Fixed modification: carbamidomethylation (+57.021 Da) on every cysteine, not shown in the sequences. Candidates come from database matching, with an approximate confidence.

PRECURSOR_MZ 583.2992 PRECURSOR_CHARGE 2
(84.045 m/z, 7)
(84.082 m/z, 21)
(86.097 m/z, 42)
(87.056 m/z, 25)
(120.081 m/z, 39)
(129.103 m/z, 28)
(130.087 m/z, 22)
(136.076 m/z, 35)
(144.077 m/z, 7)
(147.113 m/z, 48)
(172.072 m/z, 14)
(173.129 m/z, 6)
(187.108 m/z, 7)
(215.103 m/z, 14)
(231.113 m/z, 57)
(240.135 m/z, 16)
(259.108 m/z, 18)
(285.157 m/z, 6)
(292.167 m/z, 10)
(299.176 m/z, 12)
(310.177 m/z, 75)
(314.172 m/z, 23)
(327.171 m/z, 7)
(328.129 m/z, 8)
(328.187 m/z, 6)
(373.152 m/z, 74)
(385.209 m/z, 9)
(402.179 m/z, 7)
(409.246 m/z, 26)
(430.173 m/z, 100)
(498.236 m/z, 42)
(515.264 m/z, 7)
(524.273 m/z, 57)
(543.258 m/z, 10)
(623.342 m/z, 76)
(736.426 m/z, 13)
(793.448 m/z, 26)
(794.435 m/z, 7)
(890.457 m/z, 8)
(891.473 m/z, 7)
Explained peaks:
147.113: y1
310.177: y2
409.246: y3
524.273: y4
623.342: y5
736.426: y6
793.448: y7
259.108: b2
373.152: b3
430.173: b4
543.258: b5
129.103: y1-H2O
130.087: y1-NH3
292.167: y2-H2O
890.457: y8-NH3
84.045: a1
231.113: a2
402.179: a4
515.264: a5
144.077: NG-CO internal
172.072: NG internal
187.108: VD-CO internal
215.103: VD internal
285.157: NGL internal
314.172: VDV internal
328.187: LVD internal
385.209: GLVD internal
84.082: immonium K-NH3
86.097: immonium L/I
87.056: immonium N
120.081: immonium F
136.076: immonium Y
Possible peptides:
1. [-17.0265]-QFNGLVDVYK 99%
Formula: C55H80N12O16
Precursor error: +2.0 ppm
Intensity explained: 90%
Bond coverage: 8 of 9
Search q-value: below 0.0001
Stretches of unproven order: Q1-F2

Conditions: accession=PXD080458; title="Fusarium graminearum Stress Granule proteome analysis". Sample species: Fusarium graminearum. The sample: extract: stress granule-enriched fraction. Protein cleavage by trypsin. Acquired on Q Exactive.